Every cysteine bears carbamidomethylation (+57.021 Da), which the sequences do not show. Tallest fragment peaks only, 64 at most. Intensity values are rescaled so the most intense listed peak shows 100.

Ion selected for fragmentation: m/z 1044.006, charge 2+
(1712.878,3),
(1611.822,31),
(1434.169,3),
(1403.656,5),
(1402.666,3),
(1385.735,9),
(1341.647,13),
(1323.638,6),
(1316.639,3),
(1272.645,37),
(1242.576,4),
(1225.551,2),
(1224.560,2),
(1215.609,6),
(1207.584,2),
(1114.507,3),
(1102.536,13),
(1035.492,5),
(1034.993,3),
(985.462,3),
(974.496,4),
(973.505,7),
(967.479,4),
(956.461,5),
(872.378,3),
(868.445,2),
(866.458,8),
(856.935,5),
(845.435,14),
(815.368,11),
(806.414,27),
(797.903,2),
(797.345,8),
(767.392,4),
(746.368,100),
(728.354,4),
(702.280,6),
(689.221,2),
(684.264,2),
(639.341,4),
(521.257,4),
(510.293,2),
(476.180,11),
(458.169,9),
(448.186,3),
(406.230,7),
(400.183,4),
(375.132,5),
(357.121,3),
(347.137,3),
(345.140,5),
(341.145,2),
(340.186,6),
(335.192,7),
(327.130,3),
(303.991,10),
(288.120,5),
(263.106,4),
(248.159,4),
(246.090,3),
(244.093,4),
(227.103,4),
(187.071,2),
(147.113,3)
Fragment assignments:
  147.113 y1 +K
  248.159 y2 +T
  335.192 y3 +S
  406.230 y4 +A
  521.257 y5 +D
  746.368 y7 +PQ
  845.435 y8 +V
  973.505 y9 +Q
  1102.536 y10 +E
  1215.609 y11 +L
  1272.645 y12 +G
  1385.735 y13 +L
  1611.822 y15 +PE
  806.414 y15(2+)
  1712.878 y16 +T
  856.935 y16(2+)
  246.090 b3 +MGG
  375.132 b4 +E
  476.180 b5 +T
  702.280 b7 +PE
  815.368 b8 +L
  872.378 b9 +G
  985.462 b10 +L
  1114.507 b11 +E
  1242.576 b12 +Q
  1341.647 b13 +V
  728.354 y7-H2O
  956.461 y9-NH3
  797.903 y15-NH3(2+)
  357.121 b4-H2O
  458.169 b5-H2O
  684.264 b7-H2O
  797.345 b8-H2O
  1224.560 b12-H2O
  1225.551 b12-NH3
  1323.638 b13-H2O
  347.137 a4
  448.186 a5
  1034.993 precursor-H2O(2+)
  1035.492 precursor-NH3(2+)
  187.071 internal GE
  227.103 internal PE
  244.093 internal QD
  288.120 internal GET
  340.186 internal PEL
  341.145 internal PQD
  345.140 internal GGET
  510.293 internal PELGL
Candidate: MGGETPELGLEQVPQDASTK
Confidence in the match: 0.99
Next best: none in contention
PTMs: none; Molecular formula: C87H143N23O34S; Intensity explained: 87%; Cleavages seen: 15 of 19; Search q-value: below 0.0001; Species: Bos taurus; Neutral mass: 2085.997 Da; Stretches of unproven order: M1-G3, P6-E7, P14-Q15

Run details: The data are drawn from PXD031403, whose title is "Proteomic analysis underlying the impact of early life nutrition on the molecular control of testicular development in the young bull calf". Organism(s): Bos taurus. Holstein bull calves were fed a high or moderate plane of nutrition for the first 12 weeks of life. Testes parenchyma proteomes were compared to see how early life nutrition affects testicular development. The protease used was trypsin. Spectra were recorded on Q Exactive using HCD fragmentation.